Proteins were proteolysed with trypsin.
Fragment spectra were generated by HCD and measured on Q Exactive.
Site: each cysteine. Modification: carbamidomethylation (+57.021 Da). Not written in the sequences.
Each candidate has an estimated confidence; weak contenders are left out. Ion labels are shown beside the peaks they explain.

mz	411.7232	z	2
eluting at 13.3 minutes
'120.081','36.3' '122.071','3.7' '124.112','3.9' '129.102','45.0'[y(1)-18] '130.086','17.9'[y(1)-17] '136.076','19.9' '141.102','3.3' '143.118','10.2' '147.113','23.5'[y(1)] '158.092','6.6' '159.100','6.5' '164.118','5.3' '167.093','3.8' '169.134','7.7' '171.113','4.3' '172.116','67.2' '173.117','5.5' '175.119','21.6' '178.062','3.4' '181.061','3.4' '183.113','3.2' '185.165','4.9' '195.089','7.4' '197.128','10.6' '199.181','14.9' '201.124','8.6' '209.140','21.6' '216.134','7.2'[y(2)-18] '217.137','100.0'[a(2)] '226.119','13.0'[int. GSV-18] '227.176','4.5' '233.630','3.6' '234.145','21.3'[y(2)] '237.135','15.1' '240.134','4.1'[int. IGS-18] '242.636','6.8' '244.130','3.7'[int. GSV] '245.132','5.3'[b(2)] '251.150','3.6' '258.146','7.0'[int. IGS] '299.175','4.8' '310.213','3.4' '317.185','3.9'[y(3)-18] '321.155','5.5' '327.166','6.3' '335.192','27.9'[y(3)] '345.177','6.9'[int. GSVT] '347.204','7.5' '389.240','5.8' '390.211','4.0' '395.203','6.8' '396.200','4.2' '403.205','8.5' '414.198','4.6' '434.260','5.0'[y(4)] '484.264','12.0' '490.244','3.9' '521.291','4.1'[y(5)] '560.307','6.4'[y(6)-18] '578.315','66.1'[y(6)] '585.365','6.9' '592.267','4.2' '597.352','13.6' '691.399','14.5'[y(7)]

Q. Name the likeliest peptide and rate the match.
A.
* MIGSVTSK, probability 99%

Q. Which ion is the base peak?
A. You are looking at a(2) at m/z 217.137, which corresponds to the first 2 residues (MI), charge 1+, minus CO.

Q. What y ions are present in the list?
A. y1, y2, y3, y4, y5, y6 and y7.

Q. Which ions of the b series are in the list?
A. b2.